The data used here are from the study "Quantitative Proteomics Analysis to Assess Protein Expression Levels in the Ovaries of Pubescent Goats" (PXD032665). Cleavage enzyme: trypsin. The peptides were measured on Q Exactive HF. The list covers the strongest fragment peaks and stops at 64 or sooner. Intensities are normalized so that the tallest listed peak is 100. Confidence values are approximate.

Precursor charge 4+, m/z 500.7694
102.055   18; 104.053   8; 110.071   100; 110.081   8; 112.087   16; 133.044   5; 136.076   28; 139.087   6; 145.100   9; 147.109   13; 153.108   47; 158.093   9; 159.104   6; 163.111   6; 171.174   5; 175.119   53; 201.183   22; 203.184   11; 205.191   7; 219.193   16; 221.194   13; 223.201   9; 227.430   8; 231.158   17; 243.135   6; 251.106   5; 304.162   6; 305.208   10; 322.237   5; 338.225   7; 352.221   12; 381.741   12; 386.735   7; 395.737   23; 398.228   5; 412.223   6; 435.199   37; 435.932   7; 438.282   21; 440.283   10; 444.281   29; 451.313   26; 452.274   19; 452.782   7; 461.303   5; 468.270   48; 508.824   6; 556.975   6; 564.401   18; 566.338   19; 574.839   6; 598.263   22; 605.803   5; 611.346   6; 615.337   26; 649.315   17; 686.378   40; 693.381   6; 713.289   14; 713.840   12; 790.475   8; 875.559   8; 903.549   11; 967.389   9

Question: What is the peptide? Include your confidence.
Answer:
* [iTRAQ8plex]-RIESLIDRDYMER (confident, 99%)

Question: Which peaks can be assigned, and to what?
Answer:
* 102.055 = imm E
* 104.053 = imm M
* 112.087 = imm R-NH3
* 136.076 = imm Y
* 158.093 = y1-NH3
* 175.119 = y1
* 231.158 = b1²⁺
* 304.162 = y2
* 352.221 = b3²⁺
* 386.735 = b4-H2O²⁺
* 395.737 = b4²⁺
* 435.199 = y3
* 452.274 = b5²⁺
* 468.270 = b9³⁺
* 508.824 = b6²⁺
* 566.338 = b7²⁺
* 598.263 = y4
* 605.803 = y9²⁺
* 649.315 = y10²⁺
* 693.381 = b9-NH3²⁺
* 713.289 = y5
* 713.840 = y11²⁺
* 790.475 = b4
* 875.559 = a5
* 903.549 = b5
* 967.389 = y7-NH3